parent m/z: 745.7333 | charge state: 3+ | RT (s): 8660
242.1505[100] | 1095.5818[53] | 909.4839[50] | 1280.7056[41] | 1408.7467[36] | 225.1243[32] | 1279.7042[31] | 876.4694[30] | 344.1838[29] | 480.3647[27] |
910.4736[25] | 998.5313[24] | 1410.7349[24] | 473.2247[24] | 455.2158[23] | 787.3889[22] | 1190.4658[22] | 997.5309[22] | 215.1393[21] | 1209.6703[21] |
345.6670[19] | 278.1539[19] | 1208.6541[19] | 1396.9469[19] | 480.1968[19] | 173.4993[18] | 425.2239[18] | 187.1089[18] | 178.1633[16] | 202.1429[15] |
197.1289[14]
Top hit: LQLETEIEALK[+58.0055]EELLFMK (prob. 75%)
Precursor neutral mass: 2234.178 Da
Peak annotations: 242.1505 b2+, 1095.5818 y8+, 909.4839 y7+, 1280.7056 y10+ isotope, 1408.7467 y11+, 225.1243 b2-NH3+, 1279.7042 y10+, 876.4694 y14++, 344.1838 internal LET, 473.2247 internal LETE, 997.5309 y16++, 278.1539 y2+, 1208.6541 y9+, 425.2239 y3+

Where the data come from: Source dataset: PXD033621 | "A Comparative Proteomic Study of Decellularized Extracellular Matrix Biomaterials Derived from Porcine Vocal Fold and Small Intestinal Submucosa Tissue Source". The biological material was derived from Sus scrofa. Conditions of this sample: material: vocal fold; treatment: decellularized. Proteolysis: trypsin. Source instrument: Orbitrap Fusion.